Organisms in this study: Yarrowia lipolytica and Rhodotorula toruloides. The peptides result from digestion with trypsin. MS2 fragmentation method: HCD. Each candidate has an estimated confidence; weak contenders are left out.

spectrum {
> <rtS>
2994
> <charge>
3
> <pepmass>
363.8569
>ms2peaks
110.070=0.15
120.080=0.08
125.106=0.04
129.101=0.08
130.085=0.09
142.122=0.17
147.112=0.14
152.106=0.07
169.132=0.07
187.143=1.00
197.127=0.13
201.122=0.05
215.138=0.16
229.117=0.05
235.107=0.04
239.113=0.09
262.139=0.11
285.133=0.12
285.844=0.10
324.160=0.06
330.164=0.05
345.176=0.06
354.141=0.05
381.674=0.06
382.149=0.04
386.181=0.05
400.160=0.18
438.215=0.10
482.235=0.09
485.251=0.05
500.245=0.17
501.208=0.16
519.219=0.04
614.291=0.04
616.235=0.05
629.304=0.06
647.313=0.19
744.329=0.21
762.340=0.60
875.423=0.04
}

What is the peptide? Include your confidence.
1. LTLDFHTN[Deamidated]K	0.99

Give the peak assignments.
- H immonium, 110.070
- F immonium, 120.080
- y1-18, 129.101
- y1-17, 130.085
- y1, 147.112
- a2, 187.143
- b2-18, 197.127
- internal LD-28, 201.122
- b2, 215.138
- internal LD, 229.117
- internal HT, 239.113
- y2, 262.139
- internal FH, 285.133
- y5^2, 324.160
- internal TLD, 330.164
- y3-18, 345.176
- internal HTN[Deamidated], 354.141
- y6^2, 381.674
- internal FHT, 386.181
- internal DFH, 400.160
- y7^2, 438.215
- y4-18, 482.235
- y4, 500.245
- internal DFHT, 501.208
- y5-18, 629.304
- y5, 647.313
- y6-18, 744.329
- y6, 762.340
- y7, 875.423